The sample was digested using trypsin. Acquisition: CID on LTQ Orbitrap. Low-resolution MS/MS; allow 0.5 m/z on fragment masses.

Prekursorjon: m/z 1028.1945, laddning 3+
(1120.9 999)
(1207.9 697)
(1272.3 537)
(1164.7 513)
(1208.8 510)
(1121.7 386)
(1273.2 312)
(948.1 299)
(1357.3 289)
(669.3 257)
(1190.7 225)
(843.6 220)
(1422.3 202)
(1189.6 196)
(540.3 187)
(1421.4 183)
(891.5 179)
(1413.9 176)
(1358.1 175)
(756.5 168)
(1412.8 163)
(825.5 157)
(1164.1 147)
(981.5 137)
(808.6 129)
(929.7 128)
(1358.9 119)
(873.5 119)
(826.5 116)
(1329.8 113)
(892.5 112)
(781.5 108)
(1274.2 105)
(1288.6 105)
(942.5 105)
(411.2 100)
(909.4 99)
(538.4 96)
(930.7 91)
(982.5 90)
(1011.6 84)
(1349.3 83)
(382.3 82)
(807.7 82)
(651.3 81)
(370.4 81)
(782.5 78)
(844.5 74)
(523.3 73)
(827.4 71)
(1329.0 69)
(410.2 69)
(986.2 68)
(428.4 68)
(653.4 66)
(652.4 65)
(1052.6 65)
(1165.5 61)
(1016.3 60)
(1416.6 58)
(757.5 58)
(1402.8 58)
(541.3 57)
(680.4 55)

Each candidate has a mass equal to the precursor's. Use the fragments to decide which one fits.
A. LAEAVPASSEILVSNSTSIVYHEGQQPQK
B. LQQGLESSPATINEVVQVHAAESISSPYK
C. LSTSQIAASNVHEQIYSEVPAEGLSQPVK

B - LQQGLESSPATINEVVQVHAAESISSPYK.

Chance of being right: 99%
Marked peaks: 781.5 -> y7, 981.5 -> y9 +AE, 1052.6 -> y10 +A, 1189.6 -> y11 +H, 1288.6 -> y12 +V, 1416.6 -> y13 +Q, 929.7 -> y17^2, 986.2 -> y18^2 +I, 1120.9 -> y21^2 +PAT, 1164.1 -> y22^2 +S, 1207.9 -> y23^2 +S, 1272.3 -> y24^2 +E, 1329.0 -> y25^2 +L, 1357.3 -> y26^2 +G, 1421.4 -> y27^2 +Q, 370.4 -> b3 +LQQ, 540.3 -> b5 +GL, 669.3 -> b6 +E, 756.5 -> b7 +S, 843.6 -> b8 +S, 1011.6 -> b10 +PA, 1016.3 -> b19^2, 410.2 -> b4-NH3, 523.3 -> b5-NH3, 1329.8 -> b26-H2O^2, 541.3 -> b5 iso1, 757.5 -> b7 iso1, 844.5 -> b8 iso1, 982.5 -> y9 iso1